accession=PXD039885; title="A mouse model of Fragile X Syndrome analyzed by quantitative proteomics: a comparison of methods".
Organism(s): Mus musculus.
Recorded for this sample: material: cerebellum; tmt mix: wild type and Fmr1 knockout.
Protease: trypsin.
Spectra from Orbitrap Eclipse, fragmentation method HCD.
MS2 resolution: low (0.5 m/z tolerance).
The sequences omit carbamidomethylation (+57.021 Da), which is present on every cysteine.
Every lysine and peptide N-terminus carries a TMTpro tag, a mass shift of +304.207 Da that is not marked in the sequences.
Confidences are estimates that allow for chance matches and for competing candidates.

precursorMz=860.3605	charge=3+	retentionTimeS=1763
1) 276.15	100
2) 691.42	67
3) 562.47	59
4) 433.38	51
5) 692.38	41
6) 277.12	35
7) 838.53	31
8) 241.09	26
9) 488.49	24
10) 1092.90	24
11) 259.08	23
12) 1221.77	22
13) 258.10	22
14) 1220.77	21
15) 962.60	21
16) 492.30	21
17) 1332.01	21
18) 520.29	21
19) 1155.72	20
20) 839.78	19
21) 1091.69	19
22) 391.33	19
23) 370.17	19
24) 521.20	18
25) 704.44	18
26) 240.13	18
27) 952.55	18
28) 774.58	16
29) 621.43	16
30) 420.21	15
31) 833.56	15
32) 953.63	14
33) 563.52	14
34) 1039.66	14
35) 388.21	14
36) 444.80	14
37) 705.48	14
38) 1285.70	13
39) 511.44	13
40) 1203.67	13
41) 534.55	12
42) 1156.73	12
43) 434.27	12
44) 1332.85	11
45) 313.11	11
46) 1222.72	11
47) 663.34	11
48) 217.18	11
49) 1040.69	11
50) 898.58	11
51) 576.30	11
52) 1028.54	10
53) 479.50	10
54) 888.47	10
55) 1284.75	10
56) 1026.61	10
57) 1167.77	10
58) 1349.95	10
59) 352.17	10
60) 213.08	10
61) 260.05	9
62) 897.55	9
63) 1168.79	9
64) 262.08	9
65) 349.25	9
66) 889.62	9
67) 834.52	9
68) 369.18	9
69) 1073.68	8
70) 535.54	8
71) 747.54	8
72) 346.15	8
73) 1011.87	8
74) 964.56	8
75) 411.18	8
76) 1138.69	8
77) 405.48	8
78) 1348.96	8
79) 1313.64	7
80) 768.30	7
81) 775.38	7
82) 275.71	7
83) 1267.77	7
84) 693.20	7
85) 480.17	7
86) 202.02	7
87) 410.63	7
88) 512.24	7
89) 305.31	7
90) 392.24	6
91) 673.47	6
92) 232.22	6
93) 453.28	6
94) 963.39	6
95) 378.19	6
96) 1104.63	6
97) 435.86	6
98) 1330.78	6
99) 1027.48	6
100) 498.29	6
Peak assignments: 276.15 -> y2, 391.33 -> y3, 392.24 -> y3+i, 405.48 -> a1, 433.38 -> b1, 434.27 -> b1+i, 492.30 -> y4, 562.47 -> b2, 563.52 -> b2+i, 621.43 -> y5, 673.47 -> b3-18, 691.42 -> b3, 838.53 -> b4, 897.55 -> y7, 952.55 -> b5, 1026.61 -> y8, 1027.48 -> y8+i, 1039.66 -> b6, 1040.69 -> b6+i, 1167.77 -> b7, 1267.77 -> a8
Proposed peptides:
1. QEEM(ox)NSQQEEEEM(ox)ETDTR, 0.99
Elemental formula: C93[13C]7H160N26[15N]2O47S2
Theoretical neutral mass: 2578.0608 Da
Mass error: -0.4 ppm
Explained intensity: 33%
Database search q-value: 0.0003
Protein: Splicing factor 3B subunit 2 (Sf3b2, Q3UJB0)
Position in protein: 267-284
Protein's organism: Mus musculus
Observed mass: 2578.060 Da